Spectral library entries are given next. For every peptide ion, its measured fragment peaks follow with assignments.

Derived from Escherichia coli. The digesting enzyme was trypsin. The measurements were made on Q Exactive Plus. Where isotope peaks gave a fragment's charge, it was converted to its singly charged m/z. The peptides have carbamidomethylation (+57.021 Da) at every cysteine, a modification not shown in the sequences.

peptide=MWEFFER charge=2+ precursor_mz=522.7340
102.092 18
104.053 34 Imm-M
120.081 13 Imm-F
129.102 5
130.065 3
130.814 3
149.045 8
151.042 3
158.388 7
159.059 13
159.091 16 Imm-W
167.055 11
168.055 5
169.053 3
175.118 13 y1
187.087 4
190.340 2
210.027 3
217.344 3
225.102 3
226.119 3
290.132 54 a2
299.061 22
300.062 35
301.058 87
304.164 3 y2
318.125 18 b2
346.972 3
396.932 3
417.034 6
418.035 26
448.701 5 y6-NH3^2
451.230 3 y3
520.583 3
598.295 34 y4
633.578 6
655.773 3
709.331 8 y5-H2O
727.340 100 y5
913.421 41 y6
Reliability: firm, 99%

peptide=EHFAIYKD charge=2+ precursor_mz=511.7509
102.055 4 a1
110.072 17 Imm-H
120.081 4 Imm-F
129.103 100
136.062 14
136.075 10 Imm-Y
147.113 3
151.050 3
152.056 4
156.134 3
157.134 5
158.629 6
158.639 6
175.119 9
201.125 3
208.616 3
221.103 5
245.076 3
249.098 23 b2-H2O
261.973 23
262.140 18 y2
267.109 23 b2
288.171 6
292.165 4 int(YK)
333.011 7
396.166 6 b3-H2O
414.178 4 b3
425.200 5 y3
447.232 5 y7^2
454.242 4
467.204 10 b4-H2O
475.266 10
485.216 17 b4
502.746 21 precursor-H2O^2
598.300 7 b5
642.320 5
706.325 4
710.366 4
756.391 10 y6
907.471 4
Reliability: firm, 99%